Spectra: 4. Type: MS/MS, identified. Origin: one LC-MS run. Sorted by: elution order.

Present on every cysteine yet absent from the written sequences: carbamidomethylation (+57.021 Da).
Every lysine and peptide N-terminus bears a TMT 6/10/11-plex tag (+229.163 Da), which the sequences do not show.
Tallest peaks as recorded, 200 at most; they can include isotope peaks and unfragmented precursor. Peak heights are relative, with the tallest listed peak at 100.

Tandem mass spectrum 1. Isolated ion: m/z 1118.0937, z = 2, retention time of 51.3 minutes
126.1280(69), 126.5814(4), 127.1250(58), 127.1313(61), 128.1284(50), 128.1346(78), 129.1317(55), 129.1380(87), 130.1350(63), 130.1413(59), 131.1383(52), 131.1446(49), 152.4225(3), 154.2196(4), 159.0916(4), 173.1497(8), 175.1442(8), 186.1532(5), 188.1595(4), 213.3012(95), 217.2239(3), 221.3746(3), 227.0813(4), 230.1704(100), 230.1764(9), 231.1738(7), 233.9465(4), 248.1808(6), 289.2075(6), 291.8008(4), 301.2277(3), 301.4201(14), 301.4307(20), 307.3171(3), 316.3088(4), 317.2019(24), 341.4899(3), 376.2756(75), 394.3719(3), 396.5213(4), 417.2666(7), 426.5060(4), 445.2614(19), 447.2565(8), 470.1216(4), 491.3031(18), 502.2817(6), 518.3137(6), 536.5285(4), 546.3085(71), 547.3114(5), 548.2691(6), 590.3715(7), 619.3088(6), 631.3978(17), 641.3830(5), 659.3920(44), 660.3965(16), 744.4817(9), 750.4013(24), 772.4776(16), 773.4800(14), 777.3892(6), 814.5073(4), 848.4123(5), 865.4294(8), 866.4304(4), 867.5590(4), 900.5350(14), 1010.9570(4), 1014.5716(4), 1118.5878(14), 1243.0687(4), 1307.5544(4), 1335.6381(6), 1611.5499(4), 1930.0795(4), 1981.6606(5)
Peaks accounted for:
mz,ion
376.2756,y(1)
491.3031,y(2)
590.3715,y(3)
750.4013,y(4)
865.4294,y(5)
1335.6381,y(10)
317.2019,b(1)
445.2614,b(2)
546.3085,b(3)
659.3920,b(4)
772.4776,b(5)
900.5350,b(6)
1014.5716,b(7)
641.3830,b(4)-18
289.2075,a(1)
417.2666,a(2)
518.3137,a(3)
631.3978,a(4)
744.4817,a(5)
230.1704,cleaved tag
126.1280,tag reporter
127.1250,tag reporter
127.1313,tag reporter
128.1284,tag reporter
128.1346,tag reporter
129.1317,tag reporter
129.1380,tag reporter
130.1350,tag reporter
130.1413,tag reporter
131.1383,tag reporter
131.1446,tag reporter
231.1738,cleaved tag M+1
547.3114,b(3) M+1
660.3965,b(4) M+1
773.4800,b(5) M+1
866.4304,y(5) M+1
Top candidate: SQTLIQNGGEIDCVDK
Assignment confidence: secure, 99%
Mass error: +4.9 ppm | Species: Mus musculus

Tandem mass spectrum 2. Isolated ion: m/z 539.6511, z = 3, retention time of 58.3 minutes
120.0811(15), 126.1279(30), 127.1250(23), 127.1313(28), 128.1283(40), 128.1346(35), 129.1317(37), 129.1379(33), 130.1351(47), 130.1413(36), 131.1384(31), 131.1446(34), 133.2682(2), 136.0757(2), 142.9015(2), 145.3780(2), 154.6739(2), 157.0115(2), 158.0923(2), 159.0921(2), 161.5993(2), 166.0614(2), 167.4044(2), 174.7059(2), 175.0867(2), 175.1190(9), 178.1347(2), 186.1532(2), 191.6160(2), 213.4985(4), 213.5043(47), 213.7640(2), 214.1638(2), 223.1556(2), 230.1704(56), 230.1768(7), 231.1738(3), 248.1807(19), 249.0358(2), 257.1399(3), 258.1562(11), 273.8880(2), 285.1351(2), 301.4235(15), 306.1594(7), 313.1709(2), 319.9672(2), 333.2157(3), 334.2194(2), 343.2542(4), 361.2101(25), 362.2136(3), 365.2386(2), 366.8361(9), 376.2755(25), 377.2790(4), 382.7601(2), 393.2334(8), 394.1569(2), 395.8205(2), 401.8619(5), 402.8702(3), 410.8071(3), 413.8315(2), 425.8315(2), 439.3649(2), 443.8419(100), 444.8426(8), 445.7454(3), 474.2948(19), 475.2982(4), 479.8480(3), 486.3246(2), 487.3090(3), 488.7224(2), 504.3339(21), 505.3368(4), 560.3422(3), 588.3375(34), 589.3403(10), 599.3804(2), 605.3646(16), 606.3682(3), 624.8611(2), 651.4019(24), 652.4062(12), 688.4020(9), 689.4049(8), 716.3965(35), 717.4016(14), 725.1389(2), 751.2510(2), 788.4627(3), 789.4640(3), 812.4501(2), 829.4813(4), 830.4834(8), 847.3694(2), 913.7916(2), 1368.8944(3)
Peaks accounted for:
mz,ion
376.2755,y(1)
504.3339,y(2)
651.4019,y(3)
788.4627,y(4)
361.2101,b(1)
474.2948,b(2)
588.3375,b(3)
716.3965,b(4)
829.4813,b(5)
486.3246,y(2)-18
487.3090,y(2)-17
812.4501,b(5)-17
333.2157,a(1)
560.3422,a(3)
688.4020,a(4)
120.0811,imm. F
230.1704,cleaved tag
126.1279,tag reporter
127.1250,tag reporter
127.1313,tag reporter
128.1283,tag reporter
128.1346,tag reporter
129.1317,tag reporter
129.1379,tag reporter
130.1351,tag reporter
130.1413,tag reporter
131.1384,tag reporter
131.1446,tag reporter
231.1738,cleaved tag M+1
362.2136,b(1) M+1
377.2790,y(1) M+1
475.2982,b(2) M+1
505.3368,y(2) M+1
589.3403,b(3) M+1
652.4062,y(3) M+1
689.4049,a(4) M+1
717.4016,b(4) M+1
789.4640,y(4) M+1
Top candidate: MLNQLHFQK
Assignment confidence: secure, 99%
Mass error: +2.5 ppm | Species: Mus musculus

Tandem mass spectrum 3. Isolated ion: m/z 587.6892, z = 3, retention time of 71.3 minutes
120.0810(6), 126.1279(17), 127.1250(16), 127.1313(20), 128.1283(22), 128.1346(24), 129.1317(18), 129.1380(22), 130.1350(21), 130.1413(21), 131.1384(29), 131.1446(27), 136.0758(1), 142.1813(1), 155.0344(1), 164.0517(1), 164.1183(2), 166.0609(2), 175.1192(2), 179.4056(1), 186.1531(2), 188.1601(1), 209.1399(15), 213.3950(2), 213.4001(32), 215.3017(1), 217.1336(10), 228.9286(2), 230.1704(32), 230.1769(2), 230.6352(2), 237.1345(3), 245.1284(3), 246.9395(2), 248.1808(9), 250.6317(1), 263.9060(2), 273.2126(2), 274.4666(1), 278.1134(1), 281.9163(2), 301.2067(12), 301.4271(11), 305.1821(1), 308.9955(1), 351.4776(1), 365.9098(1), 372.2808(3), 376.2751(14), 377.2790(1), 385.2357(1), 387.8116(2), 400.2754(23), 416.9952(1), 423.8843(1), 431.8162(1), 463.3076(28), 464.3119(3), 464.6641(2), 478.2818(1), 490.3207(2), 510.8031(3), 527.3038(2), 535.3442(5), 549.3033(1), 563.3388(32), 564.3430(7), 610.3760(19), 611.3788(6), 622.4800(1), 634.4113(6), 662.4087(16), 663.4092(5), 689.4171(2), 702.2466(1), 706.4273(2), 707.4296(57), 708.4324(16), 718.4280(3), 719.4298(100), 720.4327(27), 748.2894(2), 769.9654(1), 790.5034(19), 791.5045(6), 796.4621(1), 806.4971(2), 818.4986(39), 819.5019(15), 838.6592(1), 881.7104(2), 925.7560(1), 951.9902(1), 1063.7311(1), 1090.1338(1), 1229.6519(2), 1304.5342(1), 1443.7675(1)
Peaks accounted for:
mz,ion
376.2751,y(1)
463.3076,y(2)
610.3760,y(3)
707.4296,y(4)
806.4971,y(5)
301.2067,b(1)
400.2754,b(2)
563.3388,b(3)
662.4087,b(4)
719.4298,b(5)
818.4986,b(6)
478.2818,b(7)^2
689.4171,y(4)-18
273.2126,a(1)
372.2808,a(2)
535.3442,a(3)
634.4113,a(4)
790.5034,a(6)
209.1399,internal VH-28
217.1336,internal PF-28
237.1345,internal VH
245.1284,internal PF
120.0810,imm. F
136.0758,imm. Y
230.1704,cleaved tag
126.1279,tag reporter
127.1250,tag reporter
127.1313,tag reporter
128.1283,tag reporter
128.1346,tag reporter
129.1317,tag reporter
129.1380,tag reporter
130.1350,tag reporter
130.1413,tag reporter
131.1384,tag reporter
131.1446,tag reporter
377.2790,y(1) M+1
464.3119,y(2) M+1
564.3430,b(3) M+1
611.3788,y(3) M+1
663.4092,b(4) M+1
708.4324,y(4) M+1
720.4327,b(5) M+1
791.5045,a(6) M+1
819.5019,b(6) M+1
Top candidate: AVYVGVHVPFSK
Assignment confidence: secure, 99%
Mass error: +3.8 ppm | Species: Mus musculus

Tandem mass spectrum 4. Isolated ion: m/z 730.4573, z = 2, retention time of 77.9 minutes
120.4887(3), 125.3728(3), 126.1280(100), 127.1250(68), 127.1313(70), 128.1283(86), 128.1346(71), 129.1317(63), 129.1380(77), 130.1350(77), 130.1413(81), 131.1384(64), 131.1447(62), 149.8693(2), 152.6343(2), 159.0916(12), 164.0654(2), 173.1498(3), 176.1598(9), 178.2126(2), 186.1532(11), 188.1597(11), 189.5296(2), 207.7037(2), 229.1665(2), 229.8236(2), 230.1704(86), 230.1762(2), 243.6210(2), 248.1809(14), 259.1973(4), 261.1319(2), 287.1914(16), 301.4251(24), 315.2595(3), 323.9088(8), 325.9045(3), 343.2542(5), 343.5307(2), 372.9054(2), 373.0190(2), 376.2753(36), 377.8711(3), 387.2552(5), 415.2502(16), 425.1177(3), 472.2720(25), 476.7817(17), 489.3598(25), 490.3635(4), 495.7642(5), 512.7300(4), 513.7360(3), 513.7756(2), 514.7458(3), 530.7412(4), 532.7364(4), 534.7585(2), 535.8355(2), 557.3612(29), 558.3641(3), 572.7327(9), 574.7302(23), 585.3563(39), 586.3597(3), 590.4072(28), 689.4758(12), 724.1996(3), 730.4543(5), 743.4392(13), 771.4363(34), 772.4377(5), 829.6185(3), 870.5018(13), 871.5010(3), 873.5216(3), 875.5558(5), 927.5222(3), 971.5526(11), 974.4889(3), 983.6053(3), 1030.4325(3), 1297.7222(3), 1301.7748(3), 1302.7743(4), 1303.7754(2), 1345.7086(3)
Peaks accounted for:
mz,ion
376.2753,y(1)
489.3598,y(2)
590.4072,y(3)
689.4758,y(4)
875.5558,y(5)
287.1914,b(1)
415.2502,b(2)
472.2720,b(3)
585.3563,b(4)
771.4363,b(5)
870.5018,b(6)
971.5526,b(7)
259.1973,a(1)
387.2552,a(2)
557.3612,a(4)
743.4392,a(5)
730.4543,p^2
159.0916,imm. W
230.1704,cleaved tag
126.1280,tag reporter
127.1250,tag reporter
127.1313,tag reporter
128.1283,tag reporter
128.1346,tag reporter
129.1317,tag reporter
129.1380,tag reporter
130.1350,tag reporter
130.1413,tag reporter
131.1384,tag reporter
131.1447,tag reporter
490.3635,y(2) M+1
558.3641,a(4) M+1
586.3597,b(4) M+1
772.4377,b(5) M+1
871.5010,b(6) M+1
Top candidate: GQGLWVTLK
Assignment confidence: secure, 99%
Mass error: +2.5 ppm | Species: Mus musculus

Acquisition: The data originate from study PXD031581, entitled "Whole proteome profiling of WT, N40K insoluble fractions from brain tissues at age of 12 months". The biological material was derived from Mus musculus. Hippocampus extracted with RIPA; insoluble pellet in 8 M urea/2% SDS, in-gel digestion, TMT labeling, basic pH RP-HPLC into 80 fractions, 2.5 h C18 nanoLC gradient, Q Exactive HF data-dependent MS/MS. Sample details: run type: fraction series; material: hippocampus; time: 12 months of age; extract: RIPA-insoluble fraction (8 M urea, 2% SDS); tmt mix: wild type and N40K transgenic; fraction: 34. Cleavage enzyme: trypsin. The instrument in this experiment was Q Exactive HF; ions were fragmented by HCD.